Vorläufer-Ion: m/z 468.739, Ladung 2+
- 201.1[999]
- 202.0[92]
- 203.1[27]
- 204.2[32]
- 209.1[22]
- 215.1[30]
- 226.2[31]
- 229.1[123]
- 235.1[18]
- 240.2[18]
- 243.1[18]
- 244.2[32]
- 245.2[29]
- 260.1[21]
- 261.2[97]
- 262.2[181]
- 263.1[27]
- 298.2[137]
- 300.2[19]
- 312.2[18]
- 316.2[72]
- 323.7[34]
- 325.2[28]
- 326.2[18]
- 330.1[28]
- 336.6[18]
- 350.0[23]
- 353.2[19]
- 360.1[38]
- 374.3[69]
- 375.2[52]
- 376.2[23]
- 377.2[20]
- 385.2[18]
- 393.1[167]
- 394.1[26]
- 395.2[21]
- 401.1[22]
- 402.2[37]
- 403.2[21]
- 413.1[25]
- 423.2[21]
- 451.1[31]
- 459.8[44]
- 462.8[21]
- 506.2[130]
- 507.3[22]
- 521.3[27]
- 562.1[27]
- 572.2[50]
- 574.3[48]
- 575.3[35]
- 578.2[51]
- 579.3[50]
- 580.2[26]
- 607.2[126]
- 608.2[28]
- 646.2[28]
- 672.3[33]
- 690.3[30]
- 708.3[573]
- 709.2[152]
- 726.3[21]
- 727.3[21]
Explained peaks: {"a2": 201.1, "y6": 708.3, "y2": 262.2, "y3": 393.1, "y6+i": 709.2, "y4": 506.2, "y5": 607.2, "b2": 229.1, "b3": 330.1, "y5+i": 608.2, "y3+i": 394.1, "b4-H2O": 413.1, "y4+i": 507.3}
Likeliest peptide: DITTLMDK
Confidence: 0.99
Other contenders: none
Elemental formula: C39H69N9O15S | Cleavages seen: 5 of 7 | Taxon: Bacillus subtilis

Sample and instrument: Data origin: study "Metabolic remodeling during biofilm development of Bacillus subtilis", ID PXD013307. Biological source: Bacillus subtilis subsp. subtilis NCIB 3610 = ATCC 6051 = DSM 10. The sample: strain: NCIB 3610; material: pellicle biofilm cells; time: 28 h. The peptides come from proteins digested with trypsin. Which fragmentation method? HCD. Fragments were measured at unit resolution, so match them within 0.5 m/z.